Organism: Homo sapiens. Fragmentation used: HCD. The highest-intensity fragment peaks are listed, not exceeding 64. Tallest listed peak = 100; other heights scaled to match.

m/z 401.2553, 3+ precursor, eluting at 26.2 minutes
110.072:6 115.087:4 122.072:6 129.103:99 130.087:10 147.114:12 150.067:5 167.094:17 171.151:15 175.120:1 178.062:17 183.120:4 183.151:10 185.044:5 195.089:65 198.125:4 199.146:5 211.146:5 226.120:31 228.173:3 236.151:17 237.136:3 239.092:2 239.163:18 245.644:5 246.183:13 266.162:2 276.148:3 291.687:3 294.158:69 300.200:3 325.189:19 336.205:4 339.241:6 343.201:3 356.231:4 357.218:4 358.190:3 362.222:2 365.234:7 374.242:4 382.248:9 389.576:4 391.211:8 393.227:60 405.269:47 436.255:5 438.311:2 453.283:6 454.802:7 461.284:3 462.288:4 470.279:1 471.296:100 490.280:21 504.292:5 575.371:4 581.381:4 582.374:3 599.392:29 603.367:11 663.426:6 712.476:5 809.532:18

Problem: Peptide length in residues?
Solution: Residues: 11.

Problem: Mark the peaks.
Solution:
471.296: y4
129.103: y1-H2O
294.158: b3
195.089: b2
393.227: b4
405.269: y7++
226.120: internal PQ
599.392: y5
490.280: b5
325.189: internal PQV
809.532: y7
236.151: y4++
167.094: a2
171.151: internal VV-CO
246.183: y2
147.114: y1
603.367: b6
183.151: internal PI-CO
130.087: y1-NH3
382.248: y10+++
365.234: a4
454.802: y8++
110.072: imm(H)
339.241: internal PIK
663.426: internal PIKPQV
453.283: y4-H2O
211.146: internal PI
199.146: internal VV
712.476: y6
245.644: b5++
336.205: internal HVV
575.371: a6
198.125: internal PQ-CO
462.288: a5
374.242: y3
357.218: y3-NH3
356.231: y3-H2O
276.148: b3-H2O
300.200: y5++
228.173: y2-H2O
291.687: y5-NH3++
237.136: internal HV
266.162: a3
438.311: internal VPIK
470.279: b9-NH3++

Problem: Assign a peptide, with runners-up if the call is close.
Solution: GHVVPIKPQVK (confidence 0.99)